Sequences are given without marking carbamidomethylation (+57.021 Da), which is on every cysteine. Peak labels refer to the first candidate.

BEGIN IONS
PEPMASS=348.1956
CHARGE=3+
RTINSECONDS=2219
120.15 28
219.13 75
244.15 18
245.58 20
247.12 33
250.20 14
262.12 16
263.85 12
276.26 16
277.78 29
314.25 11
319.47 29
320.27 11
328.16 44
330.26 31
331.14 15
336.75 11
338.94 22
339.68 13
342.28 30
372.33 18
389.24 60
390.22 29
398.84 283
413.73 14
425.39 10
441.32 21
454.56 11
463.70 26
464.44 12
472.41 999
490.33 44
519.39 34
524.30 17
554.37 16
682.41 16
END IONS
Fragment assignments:
  519.39 y4
  682.41 y5
  398.84 y6 2+
  472.41 y7 2+
  247.12 b2
  524.30 b4
  219.13 a2
  120.15 imm(F)
Top hit: VFNYFKPK
Confidence in the match: 99%
Not ruled out: none close
Bond coverage: 4 of 7
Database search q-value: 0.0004
Source protein: Uncharacterized protein (NWMN_2386, A0A0H3KIS6)
Protein positions: 355-362
Protein's organism: Staphylococcus aureus
Order not fixed by the main ion series: F5-K8

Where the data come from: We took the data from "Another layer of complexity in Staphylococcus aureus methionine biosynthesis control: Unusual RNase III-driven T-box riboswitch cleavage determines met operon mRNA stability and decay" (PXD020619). The sample was obtained from Staphylococcus aureus subsp. aureus str. Newman. The sample: strain: Newman; material: cells; medium: chemically defined medium without methionine; treatment: methionine addition after methionine deprivation; dose: 10 mM methionine; time: 60 min after methionine addition; method: Orbitrap Elite, label-free. Proteolysis was carried out with trypsin. The fragments were produced by CID. Low-resolution MS/MS; allow 0.5 m/z on fragment masses.